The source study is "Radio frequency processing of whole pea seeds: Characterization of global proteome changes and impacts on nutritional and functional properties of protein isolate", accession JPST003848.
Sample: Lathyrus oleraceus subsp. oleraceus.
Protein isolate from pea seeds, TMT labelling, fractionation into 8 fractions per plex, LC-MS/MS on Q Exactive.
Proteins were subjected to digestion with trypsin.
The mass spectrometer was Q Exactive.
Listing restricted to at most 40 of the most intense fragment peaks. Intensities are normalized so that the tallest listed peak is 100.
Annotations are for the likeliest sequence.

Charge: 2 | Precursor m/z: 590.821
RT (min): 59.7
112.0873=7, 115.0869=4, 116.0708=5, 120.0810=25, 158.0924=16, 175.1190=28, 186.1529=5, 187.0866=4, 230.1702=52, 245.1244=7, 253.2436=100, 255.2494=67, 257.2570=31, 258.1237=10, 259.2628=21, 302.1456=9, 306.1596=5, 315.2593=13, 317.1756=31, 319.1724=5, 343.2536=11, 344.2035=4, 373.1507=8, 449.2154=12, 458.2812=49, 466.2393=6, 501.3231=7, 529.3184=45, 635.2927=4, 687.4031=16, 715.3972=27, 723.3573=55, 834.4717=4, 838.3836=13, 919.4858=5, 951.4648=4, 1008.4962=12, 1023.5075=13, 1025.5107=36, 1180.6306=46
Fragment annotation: 175.1190 (y1 +R) | 319.1724 (y3 +GS) | 466.2393 (y4 +F) | 723.3573 (y6 +AW) | 838.3836 (y7 +D) | 343.2536 (b1 +[TMT6plex]-I) | 458.2812 (b2 +D) | 529.3184 (b3 +A) | 715.3972 (b4 +W) | 919.4858 (b6 +FG) | 158.0924 (y1-NH3) | 245.1244 (y2-NH3) | 302.1456 (y3-NH3) | 449.2154 (y4-NH3) | 635.2927 (y5-NH3) | 315.2593 (a1) | 501.3231 (a3) | 687.4031 (a4) | 1180.6306 (parent) | 258.1237 (internal AW) | 373.1507 (internal DAW) | 112.0873 (immonium R-NH3) | 120.0810 (immonium F) | 230.1702 (tag ion)
Candidate sequences:
1. [TMT6plex]-IDAWFGSR (99%)
Bonds covered: 7 of 7
Observed mass: 1179.627 Da